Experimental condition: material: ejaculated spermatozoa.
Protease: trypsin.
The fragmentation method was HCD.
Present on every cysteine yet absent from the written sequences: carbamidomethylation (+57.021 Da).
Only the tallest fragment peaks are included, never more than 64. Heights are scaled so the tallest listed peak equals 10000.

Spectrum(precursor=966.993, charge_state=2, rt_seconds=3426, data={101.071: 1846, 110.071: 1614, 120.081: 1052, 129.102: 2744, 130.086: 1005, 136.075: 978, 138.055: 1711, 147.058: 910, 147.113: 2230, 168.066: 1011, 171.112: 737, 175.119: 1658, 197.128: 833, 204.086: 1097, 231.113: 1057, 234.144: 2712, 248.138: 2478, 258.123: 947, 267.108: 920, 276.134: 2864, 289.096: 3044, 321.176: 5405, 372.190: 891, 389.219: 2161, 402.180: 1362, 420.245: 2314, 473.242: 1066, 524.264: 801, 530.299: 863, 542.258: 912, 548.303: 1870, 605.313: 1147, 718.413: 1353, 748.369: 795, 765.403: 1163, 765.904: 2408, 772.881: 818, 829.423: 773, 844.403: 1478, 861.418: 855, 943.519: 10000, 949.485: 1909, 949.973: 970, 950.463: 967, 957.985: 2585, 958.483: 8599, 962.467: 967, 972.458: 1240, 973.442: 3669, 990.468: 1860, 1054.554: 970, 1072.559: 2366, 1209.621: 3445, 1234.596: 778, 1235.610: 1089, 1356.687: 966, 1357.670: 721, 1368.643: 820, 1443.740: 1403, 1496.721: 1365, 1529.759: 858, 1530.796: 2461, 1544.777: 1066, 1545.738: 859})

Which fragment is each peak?
147.11: y1+ +K
234.14: y2+ +S
321.18: y3+ +S
420.25: y4+ +V
548.30: y5+ +Q
718.41: y7+ +GL
943.52: y9+ +PQ
1072.56: y10+ +E
1209.62: y11+ +H
605.31: y11++
1356.69: y12+ +F
1544.78: y14+ +TS
772.88: y14++
829.42: y15++ +L
276.13: b2+ +QF
389.22: b3+ +L
861.42: b7+
990.47: b8+ +E
129.10: y1-H2O+
130.09: y1-NH3+
1054.55: y10-H2O+
258.12: b2-H2O+
372.19: b3-NH3+
473.24: b4-NH3+
844.40: b7-NH3+
972.46: b8-H2O+
973.44: b8-NH3+
1368.64: b12-NH3+
1496.72: b13-NH3+
748.37: b13-H2O++
101.07: a1+
248.14: a2+
962.47: a8+
957.99: prec-H2O++
958.48: prec-NH3++
171.11: int GL
267.11: int HE
110.07: Imm-H
120.08: Imm-F

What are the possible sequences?
QFLTSFHEPQGLQVSSK
ID confidence: 0.99
Could also be: none